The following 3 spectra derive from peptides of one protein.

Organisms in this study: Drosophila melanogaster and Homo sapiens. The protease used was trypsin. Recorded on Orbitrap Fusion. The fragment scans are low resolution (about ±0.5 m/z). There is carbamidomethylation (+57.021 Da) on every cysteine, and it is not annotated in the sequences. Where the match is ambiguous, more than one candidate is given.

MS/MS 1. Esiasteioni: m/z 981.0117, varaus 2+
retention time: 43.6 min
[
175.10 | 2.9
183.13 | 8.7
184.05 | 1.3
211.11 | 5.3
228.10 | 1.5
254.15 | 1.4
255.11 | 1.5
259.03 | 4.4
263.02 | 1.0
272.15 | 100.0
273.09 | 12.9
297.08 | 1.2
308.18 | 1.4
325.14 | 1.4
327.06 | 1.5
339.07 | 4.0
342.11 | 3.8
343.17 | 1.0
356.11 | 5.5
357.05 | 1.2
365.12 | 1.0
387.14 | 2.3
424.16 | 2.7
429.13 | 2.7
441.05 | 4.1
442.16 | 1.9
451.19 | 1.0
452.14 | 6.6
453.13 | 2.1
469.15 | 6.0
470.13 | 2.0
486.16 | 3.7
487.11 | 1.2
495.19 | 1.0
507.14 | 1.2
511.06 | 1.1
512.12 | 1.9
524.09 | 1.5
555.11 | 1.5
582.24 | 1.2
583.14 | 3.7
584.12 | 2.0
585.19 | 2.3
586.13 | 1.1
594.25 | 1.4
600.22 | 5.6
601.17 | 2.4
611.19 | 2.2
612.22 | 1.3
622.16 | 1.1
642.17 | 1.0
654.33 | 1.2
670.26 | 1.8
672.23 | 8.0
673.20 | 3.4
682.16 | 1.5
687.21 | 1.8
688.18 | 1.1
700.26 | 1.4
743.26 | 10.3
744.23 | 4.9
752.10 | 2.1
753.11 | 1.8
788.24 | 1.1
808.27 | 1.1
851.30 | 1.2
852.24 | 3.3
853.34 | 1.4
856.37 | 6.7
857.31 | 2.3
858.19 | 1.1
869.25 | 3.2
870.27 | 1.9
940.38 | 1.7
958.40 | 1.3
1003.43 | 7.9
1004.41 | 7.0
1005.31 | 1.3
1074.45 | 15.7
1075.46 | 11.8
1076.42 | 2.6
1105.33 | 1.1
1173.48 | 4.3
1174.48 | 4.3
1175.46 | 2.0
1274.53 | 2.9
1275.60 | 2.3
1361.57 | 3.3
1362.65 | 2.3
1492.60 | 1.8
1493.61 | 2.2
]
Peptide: SGNPIMSTVAFLASVVDPR
Assignment confidence: 99%
What each peak is: 175.10 [y1], 272.15 [y2], 387.14 [y3], 486.16 [y4], 585.19 [y5], 672.23 [y6], 743.26 [y7], 856.37 [y8], 1003.43 [y9], 1074.45 [y10], 1173.48 [y11], 1274.53 [y12], 1361.57 [y13], 259.03 [b3], 356.11 [b4], 600.22 [b6], 339.07 [b4-NH3], 452.14 [b5-NH3], 583.14 [b6-NH3], 869.25 [b9-H2O], 441.05 [a5], 357.05 [b4 isotope], 453.13 [b5-NH3 isotope], 487.11 [y4 isotope], 586.13 [y5 isotope], 601.17 [b6 isotope], 673.20 [y6 isotope], 744.23 [y7 isotope], 857.31 [y8 isotope], 1075.46 [y10 isotope], 1275.60 [y12 isotope], 1362.65 [y13 isotope]

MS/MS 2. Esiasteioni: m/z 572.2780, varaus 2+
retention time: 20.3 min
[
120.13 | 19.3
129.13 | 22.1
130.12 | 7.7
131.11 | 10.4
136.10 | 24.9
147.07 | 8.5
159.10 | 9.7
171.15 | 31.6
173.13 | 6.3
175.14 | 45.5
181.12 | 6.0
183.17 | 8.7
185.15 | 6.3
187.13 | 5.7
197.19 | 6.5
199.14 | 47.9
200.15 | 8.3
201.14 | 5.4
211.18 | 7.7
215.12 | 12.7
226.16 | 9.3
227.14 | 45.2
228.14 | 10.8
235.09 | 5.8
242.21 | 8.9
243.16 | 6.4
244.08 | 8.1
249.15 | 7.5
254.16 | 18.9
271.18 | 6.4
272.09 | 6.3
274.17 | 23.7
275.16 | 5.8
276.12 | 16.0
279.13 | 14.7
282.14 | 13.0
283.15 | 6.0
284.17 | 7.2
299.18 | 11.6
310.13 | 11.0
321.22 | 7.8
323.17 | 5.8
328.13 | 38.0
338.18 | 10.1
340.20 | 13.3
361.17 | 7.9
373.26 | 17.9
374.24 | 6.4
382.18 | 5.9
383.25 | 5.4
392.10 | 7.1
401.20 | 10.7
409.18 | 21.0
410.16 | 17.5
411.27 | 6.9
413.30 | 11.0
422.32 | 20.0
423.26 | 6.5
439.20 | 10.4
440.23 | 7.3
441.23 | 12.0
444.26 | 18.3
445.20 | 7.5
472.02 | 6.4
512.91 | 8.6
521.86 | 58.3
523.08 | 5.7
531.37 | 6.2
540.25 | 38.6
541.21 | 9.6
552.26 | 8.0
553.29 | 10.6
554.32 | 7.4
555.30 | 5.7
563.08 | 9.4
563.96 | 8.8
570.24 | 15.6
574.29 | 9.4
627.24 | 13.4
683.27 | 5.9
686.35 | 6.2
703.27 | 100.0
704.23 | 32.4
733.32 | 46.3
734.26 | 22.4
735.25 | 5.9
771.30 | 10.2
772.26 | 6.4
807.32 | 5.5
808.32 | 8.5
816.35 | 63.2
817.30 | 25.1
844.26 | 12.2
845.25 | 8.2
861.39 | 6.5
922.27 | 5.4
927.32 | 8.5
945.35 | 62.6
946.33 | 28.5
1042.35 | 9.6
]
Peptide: TPEIYMAYR
Assignment confidence: 99%
What each peak is: 175.14 [y1], 338.18 [y2], 409.18 [y3], 540.25 [y4], 703.27 [y5], 816.35 [y6], 945.35 [y7], 1042.35 [y8], 521.86 [y8++], 199.14 [b2], 328.13 [b3], 441.23 [b4], 321.22 [y2-NH3], 392.10 [y3-NH3], 686.35 [y5-NH3], 181.12 [b2-H2O], 310.13 [b3-H2O], 171.15 [a2], 136.10 [imm(Y)], 541.21 [y4 isotope], 704.23 [y5 isotope], 817.30 [y6 isotope], 946.33 [y7 isotope]

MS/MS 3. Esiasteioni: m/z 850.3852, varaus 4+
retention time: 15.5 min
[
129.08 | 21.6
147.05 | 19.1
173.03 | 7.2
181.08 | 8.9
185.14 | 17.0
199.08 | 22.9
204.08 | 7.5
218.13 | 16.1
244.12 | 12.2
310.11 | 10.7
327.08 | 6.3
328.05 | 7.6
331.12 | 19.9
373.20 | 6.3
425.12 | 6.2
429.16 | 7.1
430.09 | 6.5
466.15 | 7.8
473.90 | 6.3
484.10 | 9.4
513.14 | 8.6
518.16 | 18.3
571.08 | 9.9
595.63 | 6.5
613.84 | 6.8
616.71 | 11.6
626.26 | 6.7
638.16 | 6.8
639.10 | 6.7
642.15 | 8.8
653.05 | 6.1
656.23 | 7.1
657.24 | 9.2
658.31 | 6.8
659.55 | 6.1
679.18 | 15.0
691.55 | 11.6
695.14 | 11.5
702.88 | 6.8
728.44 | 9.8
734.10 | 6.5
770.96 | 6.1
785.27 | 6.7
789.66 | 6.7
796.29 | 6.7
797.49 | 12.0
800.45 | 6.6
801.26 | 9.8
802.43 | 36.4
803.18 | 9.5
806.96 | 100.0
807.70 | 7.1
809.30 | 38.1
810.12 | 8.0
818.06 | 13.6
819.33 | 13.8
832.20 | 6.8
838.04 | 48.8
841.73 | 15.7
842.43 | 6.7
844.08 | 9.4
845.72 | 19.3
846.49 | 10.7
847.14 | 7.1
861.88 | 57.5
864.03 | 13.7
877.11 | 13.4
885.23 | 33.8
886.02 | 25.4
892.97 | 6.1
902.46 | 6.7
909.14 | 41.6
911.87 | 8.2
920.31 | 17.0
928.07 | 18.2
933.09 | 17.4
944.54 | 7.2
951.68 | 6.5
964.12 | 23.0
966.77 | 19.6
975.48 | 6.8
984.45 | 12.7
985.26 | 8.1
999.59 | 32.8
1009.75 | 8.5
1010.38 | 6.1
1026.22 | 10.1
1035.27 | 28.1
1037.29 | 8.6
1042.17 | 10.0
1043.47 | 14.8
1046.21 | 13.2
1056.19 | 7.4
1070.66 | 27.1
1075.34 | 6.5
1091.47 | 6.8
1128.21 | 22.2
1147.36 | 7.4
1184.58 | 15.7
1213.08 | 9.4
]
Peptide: SSPTETAAAASGGEVDIKTEDSSGDGETKDGTEAK
Assignment confidence: 99%
What each peak is: 147.05 [y1], 218.13 [y2], 425.12 [y8++], 1035.27 [y10], 518.16 [y10++], 691.55 [y14++], 864.03 [y17++], 928.07 [y18++], 1042.17 [y20++], 695.14 [y20+++], 1091.47 [y21++], 1184.58 [y23++], 1213.08 [y24++], 809.30 [y24+++], 838.04 [y25+++], 861.88 [y26+++], 909.14 [y28+++], 373.20 [b4], 129.08 [y1-H2O], 484.10 [b5-H2O], 656.23 [b7-H2O], 244.12 [a3], 984.45 [y19++ or b31+++], 1009.75 [b21++ or y31+++]

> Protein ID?
Brahma associated protein 155 kDa (mor, Q9VF03, Drosophila melanogaster).

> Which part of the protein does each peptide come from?
TPEIYMAYR (484-492), SGNPIMSTVAFLASVVDPR (723-741), SSPTETAAAASGGEVDIKTEDSSGDGETKDGTEAK (889-923).

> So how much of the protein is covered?
Sequence coverage: 63/1209 residues, 5%.